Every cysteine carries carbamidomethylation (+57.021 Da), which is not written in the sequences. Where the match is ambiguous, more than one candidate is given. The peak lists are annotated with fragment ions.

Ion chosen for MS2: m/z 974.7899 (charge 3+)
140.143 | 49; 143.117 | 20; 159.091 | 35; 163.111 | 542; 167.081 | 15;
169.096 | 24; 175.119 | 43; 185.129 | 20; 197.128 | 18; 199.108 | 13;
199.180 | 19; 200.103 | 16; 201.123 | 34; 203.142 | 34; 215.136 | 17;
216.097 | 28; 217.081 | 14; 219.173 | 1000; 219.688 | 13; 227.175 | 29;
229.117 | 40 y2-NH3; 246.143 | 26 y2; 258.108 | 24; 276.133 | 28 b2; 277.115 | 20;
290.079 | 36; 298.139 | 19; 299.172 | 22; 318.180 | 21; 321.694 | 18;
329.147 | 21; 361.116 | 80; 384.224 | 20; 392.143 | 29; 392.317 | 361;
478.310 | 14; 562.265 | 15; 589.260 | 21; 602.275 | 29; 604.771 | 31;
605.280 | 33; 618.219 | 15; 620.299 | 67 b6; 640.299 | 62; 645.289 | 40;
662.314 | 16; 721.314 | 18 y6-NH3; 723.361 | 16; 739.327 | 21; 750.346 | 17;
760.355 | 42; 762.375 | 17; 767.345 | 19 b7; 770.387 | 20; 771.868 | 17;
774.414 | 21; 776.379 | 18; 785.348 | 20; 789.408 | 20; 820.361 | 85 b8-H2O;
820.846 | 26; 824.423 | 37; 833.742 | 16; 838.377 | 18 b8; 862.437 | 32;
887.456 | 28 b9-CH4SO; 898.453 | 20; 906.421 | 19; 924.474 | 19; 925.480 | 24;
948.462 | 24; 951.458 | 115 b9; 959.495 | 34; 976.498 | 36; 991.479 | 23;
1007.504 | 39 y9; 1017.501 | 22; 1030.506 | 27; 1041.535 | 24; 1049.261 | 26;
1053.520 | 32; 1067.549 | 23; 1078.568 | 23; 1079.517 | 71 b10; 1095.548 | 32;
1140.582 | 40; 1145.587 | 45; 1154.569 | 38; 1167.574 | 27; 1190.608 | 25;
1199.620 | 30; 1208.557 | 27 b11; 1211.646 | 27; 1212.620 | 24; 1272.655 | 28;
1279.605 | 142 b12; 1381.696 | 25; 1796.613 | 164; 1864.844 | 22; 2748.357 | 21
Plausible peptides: {"FQSSAVM(ox)ALQEACEAYLVGLFEDTNL": "90%"}
PTMs: oxidation on M7
Formula: C128H196N30O44S2
Error: +0.5 ppm
Share of listed intensity explained: 15%
From protein: Histone H3.1 (H3C1, P68431)
Protein's organism: Homo sapiens
Specificity: one end was not made by the enzyme
Order taken from the database: F1-Q2, S3-V6, C13-L17, V18-T24, N25-L26

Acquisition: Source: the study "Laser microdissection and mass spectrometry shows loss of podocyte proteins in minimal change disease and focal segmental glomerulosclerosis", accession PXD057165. Sample: Homo sapiens. FFPE kidney sections on PEN slides, deparaffinized; glomeruli laser-microdissected; proteins extracted by heating at 98°C in Tris/zwittergent, reduced with TCEP, alkylated with iodoacetamide, digested with trypsin/LysC; label-free LC-MS/MS on Q Exactive. Experimental condition: material: kidney glomeruli (laser-microdissected, FFPE biopsy); clinical group: primary focal segmental glomerulosclerosis. The protease used was trypsin. Spectra were acquired on Q Exactive.